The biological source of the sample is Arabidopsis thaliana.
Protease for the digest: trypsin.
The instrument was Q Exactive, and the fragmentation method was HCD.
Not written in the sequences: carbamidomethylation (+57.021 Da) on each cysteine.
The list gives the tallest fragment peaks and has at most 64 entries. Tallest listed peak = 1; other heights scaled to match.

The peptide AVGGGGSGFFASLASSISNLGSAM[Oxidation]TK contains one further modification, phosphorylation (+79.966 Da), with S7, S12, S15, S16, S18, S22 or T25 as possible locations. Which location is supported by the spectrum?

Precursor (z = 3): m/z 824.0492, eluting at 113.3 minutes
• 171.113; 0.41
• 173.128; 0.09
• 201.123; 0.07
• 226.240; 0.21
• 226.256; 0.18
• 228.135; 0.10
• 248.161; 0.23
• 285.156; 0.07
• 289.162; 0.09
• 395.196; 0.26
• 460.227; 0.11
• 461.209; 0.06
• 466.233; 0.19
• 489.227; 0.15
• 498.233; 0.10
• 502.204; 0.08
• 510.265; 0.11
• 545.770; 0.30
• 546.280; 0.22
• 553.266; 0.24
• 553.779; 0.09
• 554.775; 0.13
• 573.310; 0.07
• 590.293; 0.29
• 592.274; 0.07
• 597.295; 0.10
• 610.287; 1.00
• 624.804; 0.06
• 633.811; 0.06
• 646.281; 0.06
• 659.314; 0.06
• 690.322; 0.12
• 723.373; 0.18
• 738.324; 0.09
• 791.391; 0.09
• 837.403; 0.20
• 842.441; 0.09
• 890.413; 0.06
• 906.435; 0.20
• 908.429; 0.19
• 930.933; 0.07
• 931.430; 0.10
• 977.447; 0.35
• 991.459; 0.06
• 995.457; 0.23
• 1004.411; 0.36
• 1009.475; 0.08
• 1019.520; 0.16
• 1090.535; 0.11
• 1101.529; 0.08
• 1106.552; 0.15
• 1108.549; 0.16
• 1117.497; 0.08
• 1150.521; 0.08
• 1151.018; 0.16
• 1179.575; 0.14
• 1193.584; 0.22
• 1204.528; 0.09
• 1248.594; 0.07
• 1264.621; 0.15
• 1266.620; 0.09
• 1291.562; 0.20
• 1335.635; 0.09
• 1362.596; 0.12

The modification is on S18: AVGGGGSGFFASLASSIS[Phospho]NLGSAM[Oxidation]TK. Ion(s) y9 at 1004.411 and y10 at 1117.497: match for S18, no match for S16. Supporting ion data: y9 at 1004.411, y11 at 1204.528 and b15 at 1266.620. Fit: S18, not S15. Modification at S18 explains y5 at 553.266, y6 at 610.287 and y7 at 723.373; modification at S22 does not.

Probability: 99%
Ion assignments:
  171.11 b2
  173.13 SL-CO internal
  201.12 SL internal
  228.14 b3
  248.16 y2
  285.16 b4
  395.20 y3
  466.23 y4
  510.27 y10-H3PO4++
  553.27 y5
  553.78 y11-H3PO4++
  592.27 y6-H2O
  597.30 y12-H3PO4++
  610.29 y6
  646.28 y12++
  690.32 b9
  723.37 y7
  791.39 precursor-H3PO4+++
  890.41 b11-H2O
  906.44 y9-H3PO4
  908.43 b11
  977.45 b12-H2O
  995.46 b12
  1004.41 y9
  1019.52 y10-H3PO4
  1090.54 b13-H2O
  1101.53 y24-H3PO4++
  1106.55 y11-H3PO4
  1108.55 b13
  1117.50 y10
  1150.52 y24++
  1151.02 y24++ M+1
  1179.58 b14
  1193.58 y12-H3PO4
  1204.53 y11
  1248.59 b15-H2O
  1264.62 y13-H3PO4
  1266.62 b15
  1291.56 y12
  1335.64 b16-H2O
  1362.60 y13